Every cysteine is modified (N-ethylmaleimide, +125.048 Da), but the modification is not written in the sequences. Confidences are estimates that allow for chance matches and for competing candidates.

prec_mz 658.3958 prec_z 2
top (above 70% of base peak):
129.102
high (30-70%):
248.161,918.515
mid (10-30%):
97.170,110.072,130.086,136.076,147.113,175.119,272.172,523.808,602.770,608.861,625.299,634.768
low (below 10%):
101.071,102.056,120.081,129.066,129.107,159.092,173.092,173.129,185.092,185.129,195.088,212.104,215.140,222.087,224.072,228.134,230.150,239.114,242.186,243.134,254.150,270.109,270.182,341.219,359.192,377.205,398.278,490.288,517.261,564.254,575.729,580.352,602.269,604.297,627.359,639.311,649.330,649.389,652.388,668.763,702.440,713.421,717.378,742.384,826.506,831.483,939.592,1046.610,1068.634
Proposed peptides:
1. VGLKSEVILETK - very strong
Modified residues: none
Explained intensity: 54%
Backbone bonds with an ion: 11 of 11
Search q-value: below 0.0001
Residues the ladder does not order: none
Peak annotations:
  147.113 y1
  248.161 y2
  377.205 y3
  490.288 y4
  702.440 y6
  831.483 y7
  918.515 y8
  1046.610 y9
  523.808 y9²⁺
  580.352 y10²⁺
  608.861 y11²⁺
  270.182 b3
  398.278 b4
  713.421 b7
  826.506 b8
  939.592 b9
  1068.634 b10
  130.086 y1-NH3
  230.150 y2-H2O
  359.192 y3-H2O
  129.102 a2
  242.186 a3
  649.389 precursor-H2O²⁺
  215.140 internal LE-CO
  243.134 internal LE
  102.056 imm E

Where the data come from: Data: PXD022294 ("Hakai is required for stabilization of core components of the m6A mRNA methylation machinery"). Species sampled: Drosophila melanogaster. Proteolytic enzyme: trypsin. Fragmentation was carried out by HCD, with Q Exactive Plus as the instrument.